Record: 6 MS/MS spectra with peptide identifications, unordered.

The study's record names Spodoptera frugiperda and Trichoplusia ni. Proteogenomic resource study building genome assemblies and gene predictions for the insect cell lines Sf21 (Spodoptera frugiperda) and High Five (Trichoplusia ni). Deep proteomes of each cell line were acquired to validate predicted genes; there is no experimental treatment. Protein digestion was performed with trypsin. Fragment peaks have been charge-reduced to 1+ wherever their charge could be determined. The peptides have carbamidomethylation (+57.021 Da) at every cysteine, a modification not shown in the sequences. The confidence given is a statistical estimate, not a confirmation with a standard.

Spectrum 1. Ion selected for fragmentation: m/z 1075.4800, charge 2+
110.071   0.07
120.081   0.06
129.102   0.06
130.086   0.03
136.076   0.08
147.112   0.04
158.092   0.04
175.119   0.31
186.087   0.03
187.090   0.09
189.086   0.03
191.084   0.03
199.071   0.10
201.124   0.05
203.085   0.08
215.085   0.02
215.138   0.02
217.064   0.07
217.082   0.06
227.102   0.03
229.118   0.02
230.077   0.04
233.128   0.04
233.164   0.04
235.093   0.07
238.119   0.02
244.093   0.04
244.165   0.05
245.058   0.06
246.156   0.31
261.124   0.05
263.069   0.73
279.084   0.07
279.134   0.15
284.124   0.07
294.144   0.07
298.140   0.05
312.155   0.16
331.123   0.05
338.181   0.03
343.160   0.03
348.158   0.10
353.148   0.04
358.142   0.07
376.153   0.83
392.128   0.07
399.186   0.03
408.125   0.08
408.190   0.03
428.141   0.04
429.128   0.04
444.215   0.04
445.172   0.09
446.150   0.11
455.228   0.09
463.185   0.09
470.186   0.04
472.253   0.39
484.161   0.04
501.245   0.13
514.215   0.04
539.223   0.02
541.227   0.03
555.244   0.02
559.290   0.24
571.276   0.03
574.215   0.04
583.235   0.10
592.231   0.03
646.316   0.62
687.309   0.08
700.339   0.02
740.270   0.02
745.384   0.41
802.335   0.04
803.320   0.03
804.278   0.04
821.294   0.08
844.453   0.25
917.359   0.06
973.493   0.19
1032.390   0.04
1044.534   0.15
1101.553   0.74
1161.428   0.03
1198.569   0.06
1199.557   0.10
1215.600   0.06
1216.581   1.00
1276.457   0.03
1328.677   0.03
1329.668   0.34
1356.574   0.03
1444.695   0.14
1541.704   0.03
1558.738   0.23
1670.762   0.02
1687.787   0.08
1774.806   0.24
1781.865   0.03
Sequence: M[Oxidation]DISENDIN[Deamidated]GAEVVSSPEAR
Conf.: 99%
Ions assigned: y(1)-NH3 = 158.092, y(1) = 175.119, int. SE-CO = 189.086, b(2)-CH4SO = 199.071, int. IS = 201.124, int. SE = 217.082, int. PE = 227.102, int. DI = 229.118, int. ND = 230.077, int. EN = 244.093, b(2)-H2O = 245.058, y(2) = 246.156, b(2) = 263.069, int. PEA = 298.140, b(3)-CH4SO = 312.155, int. SEN = 331.123, int. NDI = 343.160, a(3) = 348.158, b(3)-H2O = 358.142, b(3) = 376.153, b(4)-CH4SO = 399.186, b(4)-H2O = 445.172, int. SEND = 446.150, y(4)-NH3 = 455.228, b(4) = 463.185, y(4) = 472.253, y(5) = 559.290, b(5)-H2O = 574.215, b(5) = 592.231, y(6) = 646.316, y(7) = 745.384, b(7)-NH3 = 804.278, b(7) = 821.294, y(8) = 844.453, b(8)-NH3 = 917.359, y(9) = 973.493, b(9)-NH3 = 1032.390, y(10) = 1044.534, y(11) = 1101.553, y(12)-H2O = 1198.569, y(12)-NH3 = 1199.557, y(12) = 1216.581, y(13) = 1329.668, y(14) = 1444.695, y(15)-NH3 = 1541.704, y(15) = 1558.738, y(16)-NH3 = 1670.762, y(16) = 1687.787, y(17) = 1774.806

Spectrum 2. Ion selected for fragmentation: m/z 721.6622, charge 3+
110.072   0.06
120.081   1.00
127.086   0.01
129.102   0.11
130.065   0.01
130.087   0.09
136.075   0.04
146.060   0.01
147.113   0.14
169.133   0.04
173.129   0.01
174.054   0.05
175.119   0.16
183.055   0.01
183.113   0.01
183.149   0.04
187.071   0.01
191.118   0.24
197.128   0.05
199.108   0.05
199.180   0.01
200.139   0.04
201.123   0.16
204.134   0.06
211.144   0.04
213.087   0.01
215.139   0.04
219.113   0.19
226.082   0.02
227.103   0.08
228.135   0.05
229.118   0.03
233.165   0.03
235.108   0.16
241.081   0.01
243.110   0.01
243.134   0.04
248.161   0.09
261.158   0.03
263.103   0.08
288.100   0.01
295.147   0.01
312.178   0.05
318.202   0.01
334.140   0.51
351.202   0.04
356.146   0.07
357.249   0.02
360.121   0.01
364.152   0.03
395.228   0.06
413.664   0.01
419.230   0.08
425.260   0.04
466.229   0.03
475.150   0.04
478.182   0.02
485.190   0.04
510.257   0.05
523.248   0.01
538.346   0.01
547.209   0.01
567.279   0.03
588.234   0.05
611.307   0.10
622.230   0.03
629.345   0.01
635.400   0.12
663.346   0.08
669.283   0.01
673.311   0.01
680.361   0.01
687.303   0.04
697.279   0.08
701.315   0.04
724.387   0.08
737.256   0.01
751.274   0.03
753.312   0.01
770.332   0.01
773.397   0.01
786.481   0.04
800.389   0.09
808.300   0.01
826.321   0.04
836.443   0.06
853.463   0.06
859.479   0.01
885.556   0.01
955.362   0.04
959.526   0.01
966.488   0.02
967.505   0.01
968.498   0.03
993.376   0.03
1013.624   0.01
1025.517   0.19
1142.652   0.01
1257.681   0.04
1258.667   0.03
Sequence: FADIPEEELENQLTDFTK and an aluminium ion in place of three protons (+23.958 Da), position not fixed by the fragments
Conf.: 90%
Ions assigned: imm F = 120.081, y(1)-H2O = 129.102, y(1)-NH3 = 130.087, y(1) = 147.113, int. IP-CO = 183.149, int. AD = 187.071, a(2) = 191.118, int. LT-H2O = 197.128, int. DI-CO = 201.123, int. IP = 211.144, int. LT = 215.139, b(2) = 219.113, int. DI = 229.118, int. DF-CO = 235.108, int. NQ = 243.110, int. EL = 243.134, y(2) = 248.161, int. DF = 263.103, b(3) = 334.140, int. TDF = 364.152, y(3) = 395.228, y(4) = 510.257, y(5) = 611.307, int. PE[Cation:Al]EEL = 622.230, a(6) = 669.283, b(6) = 697.279, y(6) = 724.387, int. PE[Cation:Al]EELE = 751.274, b(7) = 826.321, b(8) = 955.362, y(8) = 966.488

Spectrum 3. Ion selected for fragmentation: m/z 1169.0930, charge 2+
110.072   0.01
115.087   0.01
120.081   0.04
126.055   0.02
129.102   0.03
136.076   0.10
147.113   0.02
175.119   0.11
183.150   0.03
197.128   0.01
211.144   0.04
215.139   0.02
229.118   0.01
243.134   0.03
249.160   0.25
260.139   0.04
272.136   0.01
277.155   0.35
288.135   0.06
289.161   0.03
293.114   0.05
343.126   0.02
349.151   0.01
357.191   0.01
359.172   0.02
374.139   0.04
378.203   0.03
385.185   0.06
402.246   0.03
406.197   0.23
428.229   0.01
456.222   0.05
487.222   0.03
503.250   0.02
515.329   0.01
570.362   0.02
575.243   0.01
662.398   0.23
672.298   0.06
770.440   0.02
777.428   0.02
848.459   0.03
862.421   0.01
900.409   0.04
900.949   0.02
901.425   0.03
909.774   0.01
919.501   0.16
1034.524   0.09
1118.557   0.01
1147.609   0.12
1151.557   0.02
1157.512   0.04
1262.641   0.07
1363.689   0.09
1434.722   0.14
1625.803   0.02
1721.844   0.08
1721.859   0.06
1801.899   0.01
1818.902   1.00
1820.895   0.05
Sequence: LYELPPW[Trp->Kynurenin]ATDLDAADFLINR
Conf.: 90%
Ions assigned: imm F = 120.081, imm Y = 136.076, y(1) = 175.119, int. LP-CO = 183.150, int. LP = 211.144, int. EL-CO = 215.139, int. DL = 229.118, int. EL = 243.134, a(2) = 249.160, int. PW[Trp->Kynurenin]-CO = 260.139, y(2)-NH3 = 272.136, b(2) = 277.155, int. PW[Trp->Kynurenin] = 288.135, y(2) = 289.161, int. YE = 293.114, int. PW[Trp->Kynurenin]A = 359.172, a(3) = 378.203, int. PPW[Trp->Kynurenin] = 385.185, y(3) = 402.246, b(3) = 406.197, int. PPW[Trp->Kynurenin]A = 456.222, int. YELP = 503.250, y(4) = 515.329, int. PW[Trp->Kynurenin]ATD = 575.243, y(5) = 662.398, int. PPW[Trp->Kynurenin]ATD = 672.298, y(6) = 777.428, y(7) = 848.459, y(16)-H2O^2 = 900.949, y(8) = 919.501, y(9) = 1034.524, y(10) = 1147.609, y(11) = 1262.641, y(12) = 1363.689, y(13) = 1434.722, y(15) = 1721.844, y(16) = 1818.902

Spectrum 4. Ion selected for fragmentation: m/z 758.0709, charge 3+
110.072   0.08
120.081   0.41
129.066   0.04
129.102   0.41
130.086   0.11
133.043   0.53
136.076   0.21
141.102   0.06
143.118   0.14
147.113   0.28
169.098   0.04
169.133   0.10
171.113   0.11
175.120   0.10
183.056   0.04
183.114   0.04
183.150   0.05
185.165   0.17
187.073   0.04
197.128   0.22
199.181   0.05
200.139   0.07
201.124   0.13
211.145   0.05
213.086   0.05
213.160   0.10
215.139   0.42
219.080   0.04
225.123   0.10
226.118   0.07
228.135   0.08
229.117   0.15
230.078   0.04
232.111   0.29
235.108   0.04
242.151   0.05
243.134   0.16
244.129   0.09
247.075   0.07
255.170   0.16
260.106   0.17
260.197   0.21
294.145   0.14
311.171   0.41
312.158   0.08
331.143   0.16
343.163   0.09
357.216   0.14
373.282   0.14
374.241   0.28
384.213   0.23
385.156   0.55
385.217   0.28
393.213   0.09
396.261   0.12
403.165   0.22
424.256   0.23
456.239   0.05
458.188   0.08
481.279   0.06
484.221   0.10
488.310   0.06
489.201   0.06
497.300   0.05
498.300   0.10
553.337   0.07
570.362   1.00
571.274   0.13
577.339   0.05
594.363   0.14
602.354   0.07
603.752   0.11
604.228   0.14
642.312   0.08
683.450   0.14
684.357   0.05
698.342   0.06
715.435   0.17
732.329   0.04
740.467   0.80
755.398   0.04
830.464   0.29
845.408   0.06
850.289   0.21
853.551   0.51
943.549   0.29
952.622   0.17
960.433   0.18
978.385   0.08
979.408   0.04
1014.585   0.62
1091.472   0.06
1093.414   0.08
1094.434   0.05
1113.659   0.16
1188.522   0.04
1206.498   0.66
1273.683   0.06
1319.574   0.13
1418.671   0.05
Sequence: IDKPDEFDMDIVIGLPVNIK at M+1
Conf.: 99%
Ions assigned: imm F = 120.081, y(1)-H2O = 129.102, y(1)-NH3 = 130.086, y(1) = 147.113, a(2) = 201.124, b(2) = 229.117, y(2) = 260.197, int. PVN = 311.171, b(3) = 357.216, y(3) = 374.241, int. LPVN = 424.256, int. PDEF = 489.201, y(5)-NH3 = 553.337, y(5) = 570.362, b(10)^2 = 603.752, int. PDEFD = 604.228, y(6) = 683.450, b(6) = 698.342, y(7) = 740.467, b(7) = 845.408, y(8) = 853.551, y(9) = 952.622, b(8) = 960.433, b(9) = 1091.472, b(10) = 1206.498, b(11) = 1319.574, b(12) = 1418.671

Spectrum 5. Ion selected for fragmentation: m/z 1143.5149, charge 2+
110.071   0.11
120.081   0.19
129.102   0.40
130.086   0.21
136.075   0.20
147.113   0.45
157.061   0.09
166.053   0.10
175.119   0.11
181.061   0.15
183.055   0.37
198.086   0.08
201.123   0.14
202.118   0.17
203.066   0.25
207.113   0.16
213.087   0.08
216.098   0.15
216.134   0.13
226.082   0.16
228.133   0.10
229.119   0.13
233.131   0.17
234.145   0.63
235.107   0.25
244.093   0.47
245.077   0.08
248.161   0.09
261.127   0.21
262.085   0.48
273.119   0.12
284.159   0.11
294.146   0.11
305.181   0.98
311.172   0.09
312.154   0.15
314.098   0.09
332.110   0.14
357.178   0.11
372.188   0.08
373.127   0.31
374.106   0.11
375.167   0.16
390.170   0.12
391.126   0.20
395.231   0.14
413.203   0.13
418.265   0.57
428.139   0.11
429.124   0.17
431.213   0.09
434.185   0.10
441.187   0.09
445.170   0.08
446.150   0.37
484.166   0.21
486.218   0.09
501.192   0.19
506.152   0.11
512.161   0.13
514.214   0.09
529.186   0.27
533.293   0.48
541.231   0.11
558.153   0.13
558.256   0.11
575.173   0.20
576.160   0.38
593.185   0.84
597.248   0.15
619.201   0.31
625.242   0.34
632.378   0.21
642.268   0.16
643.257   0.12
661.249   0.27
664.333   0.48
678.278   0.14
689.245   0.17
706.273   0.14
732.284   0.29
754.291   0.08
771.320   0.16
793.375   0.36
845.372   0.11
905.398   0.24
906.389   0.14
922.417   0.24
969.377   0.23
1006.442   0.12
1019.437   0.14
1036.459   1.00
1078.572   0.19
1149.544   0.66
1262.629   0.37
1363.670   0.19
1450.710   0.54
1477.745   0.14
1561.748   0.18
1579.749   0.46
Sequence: SDENM[Oxidation]IESTLINEEMDIASK at M+1
Conf.: 99%
Ions assigned: y(1)-H2O = 129.102, y(1)-NH3 = 130.086, y(1) = 147.113, int. DI-CO = 201.123, b(2) = 203.066, int. EN-CO = 216.098, y(2)-H2O = 216.134, int. EN-H2O = 226.082, int. IN = 228.133, int. DI = 229.119, int. M[Oxidation]I-CO = 233.131, y(2) = 234.145, int. EN = 244.093, int. DE = 245.077, int. M[Oxidation]I = 261.127, int. NM[Oxidation] = 262.085, y(3) = 305.181, b(3)-H2O = 314.098, b(3) = 332.110, int. INE = 357.178, int. NM[Oxidation]I = 375.167, int. M[Oxidation]IE = 390.170, int. ENM[Oxidation] = 391.126, y(4) = 418.265, b(4)-H2O = 428.139, b(4)-NH3 = 429.124, int. IEST = 431.213, b(4) = 446.150, int. INEE = 486.218, int. DENM[Oxidation] = 506.152, b(5)-CH4SO = 529.186, y(5) = 533.293, b(5)-H2O = 575.173, b(5)-NH3 = 576.160, b(5) = 593.185, b(6)-CH4SO = 642.268, y(6) = 664.333, a(6) = 678.278, b(6)-NH3 = 689.245, b(6) = 706.273, y(7) = 793.375, y(8)-NH3 = 905.398, y(8) = 922.417, y(9)-NH3 = 1019.437, y(9) = 1036.459, y(10) = 1149.544, y(11) = 1262.629, y(12) = 1363.670, y(13) = 1450.710, y(14)-H2O = 1561.748, y(14) = 1579.749

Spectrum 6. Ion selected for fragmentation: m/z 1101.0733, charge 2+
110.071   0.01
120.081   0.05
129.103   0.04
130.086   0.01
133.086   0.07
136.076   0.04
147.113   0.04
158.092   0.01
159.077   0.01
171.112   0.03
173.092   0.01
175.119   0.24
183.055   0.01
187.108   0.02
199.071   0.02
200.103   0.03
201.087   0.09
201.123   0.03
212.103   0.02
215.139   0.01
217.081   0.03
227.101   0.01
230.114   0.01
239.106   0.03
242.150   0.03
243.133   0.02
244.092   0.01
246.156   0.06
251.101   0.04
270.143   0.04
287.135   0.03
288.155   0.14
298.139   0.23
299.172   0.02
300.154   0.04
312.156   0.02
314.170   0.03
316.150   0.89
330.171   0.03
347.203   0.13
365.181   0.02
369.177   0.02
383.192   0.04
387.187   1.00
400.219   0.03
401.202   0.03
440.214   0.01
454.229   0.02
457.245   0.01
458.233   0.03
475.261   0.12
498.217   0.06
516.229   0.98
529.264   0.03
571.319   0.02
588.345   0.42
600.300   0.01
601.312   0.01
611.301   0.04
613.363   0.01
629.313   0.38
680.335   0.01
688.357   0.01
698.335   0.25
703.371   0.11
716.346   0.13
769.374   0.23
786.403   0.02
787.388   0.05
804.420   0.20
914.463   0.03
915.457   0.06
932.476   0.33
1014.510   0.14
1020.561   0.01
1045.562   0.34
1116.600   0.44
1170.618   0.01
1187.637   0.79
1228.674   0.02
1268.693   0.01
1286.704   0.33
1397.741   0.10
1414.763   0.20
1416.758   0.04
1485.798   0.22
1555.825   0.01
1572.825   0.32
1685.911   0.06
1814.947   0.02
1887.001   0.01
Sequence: [Formyl]-STVAELSAQVAALQTDLQTAR
Conf.: 90%
Ions assigned: y(1)-NH3 = 158.092, int. SA = 159.077, int. VA = 171.112, int. TA = 173.092, y(1) = 175.119, b(2)-H2O = 199.071, int. AQ = 200.103, int. AE = 201.087, int. TV = 201.123, int. QT-H2O = 212.103, int. EL-CO = 215.139, b(2) = 217.081, int. QT = 230.114, int. LQ = 242.150, int. EL = 243.133, y(2) = 246.156, int. SAQ = 287.135, a(3) = 288.155, b(3)-H2O = 298.139, int. AQV = 299.172, int. VAE = 300.154, int. AEL = 314.170, b(3) = 316.150, y(3) = 347.203, b(4)-H2O = 369.177, b(4) = 387.187, int. LSAQ = 400.219, int. TVAE = 401.202, y(4)-NH3 = 458.233, y(4) = 475.261, b(5)-H2O = 498.217, b(5) = 516.229, y(5)-NH3 = 571.319, y(5) = 588.345, b(6)-H2O = 611.301, b(6) = 629.313, b(7)-H2O = 698.335, y(6) = 703.371, b(7) = 716.346, b(8)-H2O = 769.374, y(7)-H2O = 786.403, b(8) = 787.388, y(7) = 804.420, y(8)-H2O = 914.463, y(8) = 932.476, b(10) = 1014.510, y(9) = 1045.562, y(10) = 1116.600, y(11)-NH3 = 1170.618, y(11) = 1187.637, y(12)-H2O = 1268.693, y(12) = 1286.704, y(13) = 1414.763, y(14) = 1485.798, y(15) = 1572.825, y(16) = 1685.911, y(17) = 1814.947